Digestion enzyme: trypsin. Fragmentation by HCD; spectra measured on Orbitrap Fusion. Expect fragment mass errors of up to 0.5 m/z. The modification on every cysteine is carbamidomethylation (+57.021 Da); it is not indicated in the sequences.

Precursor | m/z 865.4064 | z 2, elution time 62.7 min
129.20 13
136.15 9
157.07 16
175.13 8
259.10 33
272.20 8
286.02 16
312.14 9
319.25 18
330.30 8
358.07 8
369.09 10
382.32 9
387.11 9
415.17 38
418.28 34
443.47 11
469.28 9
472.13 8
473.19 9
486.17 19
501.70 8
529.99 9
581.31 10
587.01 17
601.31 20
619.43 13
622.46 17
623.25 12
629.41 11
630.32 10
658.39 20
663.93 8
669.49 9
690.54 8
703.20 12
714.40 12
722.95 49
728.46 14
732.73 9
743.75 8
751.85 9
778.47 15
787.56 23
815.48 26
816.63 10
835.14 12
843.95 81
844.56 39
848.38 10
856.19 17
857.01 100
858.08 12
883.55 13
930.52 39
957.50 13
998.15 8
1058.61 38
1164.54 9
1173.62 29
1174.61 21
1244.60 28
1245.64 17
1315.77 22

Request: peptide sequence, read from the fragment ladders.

The precursor sits at m/z 865.4064 with charge 2+, so the neutral mass is 1728.798 Da.

y ions read from the C-terminal end; the starting point is water plus a proton (19.018):
y1 175.13: +156.11 = R
y3 319.25: +144.12 = a mass that would fit G + S
y4 418.28: +99.03 = V
y5 581.31: +163.03 = Y
y6 728.46: +147.15 = F
y7 815.48: +87.02 = S
y8 930.52: +115.04 = D
y9 1058.61: +128.09 = K/Q
y10 1173.62: +115.01 = D
y11 1244.60: +70.98 = A
y12 1315.77: +71.17 = A
Remaining mass between the last y ion and MH+: 414.04 = a gap that this step does not resolve

b ions in order from the N-terminus, measured from a proton (1.007):
b(n) 157.07: +156.06 = a mass that would fit R, or G + V
b(n) 415.17: +258.10 = tentatively E + E
b(n) 486.17: +71.00 = A

So far the sequence reads <156.06><258.10>AAD(K/Q)DSFYV<144.12>R, with masses in place of the unread parts.

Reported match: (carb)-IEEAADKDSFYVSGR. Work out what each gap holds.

- (carb)-I: calculated 156.090, observed 156.06
- EE: calculated 258.085, observed 258.10
- SG: calculated 144.053, observed 144.12
Calculated mass 1728.795 Da; observed 1728.798 Da.

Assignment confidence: fairly high, 85%
Peaks accounted for: 175.13 = y1, 319.25 = y3, 418.28 = y4, 581.31 = y5, 728.46 = y6, 815.48 = y7, 930.52 = y8, 1058.61 = y9, 529.99 = y9^2, 1173.62 = y10, 1244.60 = y11, 1315.77 = y12, 658.39 = y12^2, 722.95 = y13^2, 787.56 = y14^2, 157.07 = b1, 415.17 = b3, 486.17 = b4, 501.70 = b9^2, 129.20 = a1, 778.47 = b14^2 or y14-H2O^2, 136.15 = imm. Y, 816.63 = y7 isotope, 1174.61 = y10 isotope, 1245.64 = y11 isotope